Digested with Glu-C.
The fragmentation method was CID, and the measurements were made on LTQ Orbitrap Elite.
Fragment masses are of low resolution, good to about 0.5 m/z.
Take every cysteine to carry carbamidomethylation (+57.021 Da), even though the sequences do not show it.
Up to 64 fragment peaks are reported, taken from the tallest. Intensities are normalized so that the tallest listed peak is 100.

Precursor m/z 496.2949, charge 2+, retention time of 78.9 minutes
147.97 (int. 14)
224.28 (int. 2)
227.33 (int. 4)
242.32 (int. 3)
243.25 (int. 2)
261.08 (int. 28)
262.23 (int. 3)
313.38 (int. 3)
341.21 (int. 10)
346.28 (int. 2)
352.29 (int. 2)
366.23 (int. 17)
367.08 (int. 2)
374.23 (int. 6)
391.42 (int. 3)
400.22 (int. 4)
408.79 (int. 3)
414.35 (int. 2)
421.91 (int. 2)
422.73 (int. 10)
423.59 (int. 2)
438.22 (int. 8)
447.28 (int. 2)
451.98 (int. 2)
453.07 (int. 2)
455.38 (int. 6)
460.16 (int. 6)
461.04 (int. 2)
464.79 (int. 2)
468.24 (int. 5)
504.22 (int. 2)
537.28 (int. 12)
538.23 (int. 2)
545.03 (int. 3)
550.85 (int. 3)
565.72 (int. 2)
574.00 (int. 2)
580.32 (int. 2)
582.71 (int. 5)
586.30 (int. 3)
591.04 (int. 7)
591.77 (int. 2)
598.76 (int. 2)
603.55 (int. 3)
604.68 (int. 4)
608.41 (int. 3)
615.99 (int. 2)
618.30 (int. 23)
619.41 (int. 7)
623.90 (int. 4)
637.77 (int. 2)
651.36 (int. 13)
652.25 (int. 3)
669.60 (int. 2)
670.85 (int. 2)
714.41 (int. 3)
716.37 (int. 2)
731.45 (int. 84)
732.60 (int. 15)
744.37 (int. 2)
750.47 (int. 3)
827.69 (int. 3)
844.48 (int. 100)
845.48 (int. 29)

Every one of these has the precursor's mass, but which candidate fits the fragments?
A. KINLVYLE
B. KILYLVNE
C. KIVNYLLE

Candidate C.

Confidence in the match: 99%
Peak annotations:
147.97,y1
261.08,y2
341.21,b3
366.23,b6²⁺
374.23,y3
422.73,b7²⁺
438.22,b4-NH3
455.38,b4
537.28,y4
538.23,y4 M+1
618.30,b5
619.41,b5 M+1
651.36,y5
652.25,y5 M+1
714.41,b6-NH3
731.45,b6
732.60,b6 M+1
750.47,y6
844.48,b7